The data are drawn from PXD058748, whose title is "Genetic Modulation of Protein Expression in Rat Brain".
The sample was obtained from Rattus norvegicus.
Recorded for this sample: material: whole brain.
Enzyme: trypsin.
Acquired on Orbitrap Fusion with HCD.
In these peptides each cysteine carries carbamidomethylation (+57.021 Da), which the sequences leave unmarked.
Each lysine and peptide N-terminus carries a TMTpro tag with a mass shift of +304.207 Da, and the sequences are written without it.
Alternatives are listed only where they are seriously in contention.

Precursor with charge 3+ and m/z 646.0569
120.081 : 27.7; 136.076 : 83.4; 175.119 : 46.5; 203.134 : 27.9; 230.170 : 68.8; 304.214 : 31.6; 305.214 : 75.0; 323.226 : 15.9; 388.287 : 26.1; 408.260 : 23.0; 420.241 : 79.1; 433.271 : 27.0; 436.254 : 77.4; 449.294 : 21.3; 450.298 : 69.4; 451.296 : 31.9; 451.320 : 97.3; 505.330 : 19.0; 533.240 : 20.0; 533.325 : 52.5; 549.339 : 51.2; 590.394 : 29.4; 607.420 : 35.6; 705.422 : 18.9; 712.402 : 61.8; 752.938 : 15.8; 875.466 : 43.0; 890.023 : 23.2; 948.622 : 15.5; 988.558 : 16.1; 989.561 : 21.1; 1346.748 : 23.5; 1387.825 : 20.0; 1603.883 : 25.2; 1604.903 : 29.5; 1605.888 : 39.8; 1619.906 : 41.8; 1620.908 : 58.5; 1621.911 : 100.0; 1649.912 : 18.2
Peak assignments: {"451.320": "y1", "136.076": "imm(Y)", "436.254": "b1", "305.214": "intact tag", "712.402": "b3", "549.339": "b2", "875.466": "b4", "607.420": "y2", "304.214": "y2++", "590.394": "y2-NH3", "408.260": "a1", "1387.825": "y8", "705.422": "y3-NH3", "988.558": "b5", "948.622": "y5"}
Rank 1: MIYYLLLDRK
Confidence in the match: near certain, 99%
Calculated mass: 1935.1513 Da | Precursor mass error: -1.2 ppm | Bond coverage: 7 of 9 | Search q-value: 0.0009 | Measured neutral mass: 1935.149 Da | Order taken from the database: L6-D8